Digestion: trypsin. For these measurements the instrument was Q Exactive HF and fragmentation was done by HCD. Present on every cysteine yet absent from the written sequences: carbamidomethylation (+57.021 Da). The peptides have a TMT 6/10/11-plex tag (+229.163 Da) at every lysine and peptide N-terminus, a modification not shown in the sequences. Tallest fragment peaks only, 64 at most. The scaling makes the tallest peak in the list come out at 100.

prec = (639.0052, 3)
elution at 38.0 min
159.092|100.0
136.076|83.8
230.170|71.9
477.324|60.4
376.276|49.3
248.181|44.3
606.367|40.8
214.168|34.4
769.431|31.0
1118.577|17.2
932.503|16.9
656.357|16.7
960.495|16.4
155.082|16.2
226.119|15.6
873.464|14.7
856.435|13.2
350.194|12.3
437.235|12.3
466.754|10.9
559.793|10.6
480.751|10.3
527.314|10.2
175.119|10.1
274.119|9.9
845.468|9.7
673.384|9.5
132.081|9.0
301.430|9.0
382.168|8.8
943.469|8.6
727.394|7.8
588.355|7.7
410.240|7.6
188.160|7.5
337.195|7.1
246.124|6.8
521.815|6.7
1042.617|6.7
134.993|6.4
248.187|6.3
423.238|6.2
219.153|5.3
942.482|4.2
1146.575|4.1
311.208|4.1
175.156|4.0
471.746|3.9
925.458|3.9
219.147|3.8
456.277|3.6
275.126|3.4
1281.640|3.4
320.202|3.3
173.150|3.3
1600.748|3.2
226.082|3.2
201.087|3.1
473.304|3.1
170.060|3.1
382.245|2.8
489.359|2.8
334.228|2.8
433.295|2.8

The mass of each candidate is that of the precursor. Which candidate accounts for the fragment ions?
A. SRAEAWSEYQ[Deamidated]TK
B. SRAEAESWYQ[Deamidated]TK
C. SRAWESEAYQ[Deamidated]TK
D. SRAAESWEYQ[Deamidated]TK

B

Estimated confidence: almost certain, 99%
Assignments:
| m/z | ion |
|---|---|
| 136.076 | Imm-Y |
| 159.092 | Imm-W |
| 201.087 | internal-AE |
| 230.170 | intact tag |
| 246.124 | internal-SW-CO |
| 274.119 | internal-SW |
| 337.195 | b4²⁺ |
| 376.276 | y1 |
| 437.235 | b6²⁺ |
| 456.277 | b2-NH3 |
| 471.746 | b7-H2O²⁺ |
| 473.304 | b2 |
| 477.324 | y2 |
| 480.751 | b7²⁺ |
| 527.314 | b3-NH3 |
| 588.355 | y3-H2O |
| 606.367 | y3 |
| 656.357 | b4-NH3 |
| 673.384 | b4 |
| 727.394 | b5-NH3 |
| 769.431 | y4 |
| 845.468 | a6 |
| 856.435 | b6-NH3 |
| 873.464 | b6 |
| 932.503 | a7 |
| 942.482 | b7-H2O |
| 943.469 | b7-NH3 |
| 960.495 | b7 |
| 1118.577 | a8 |
| 1146.575 | b8 |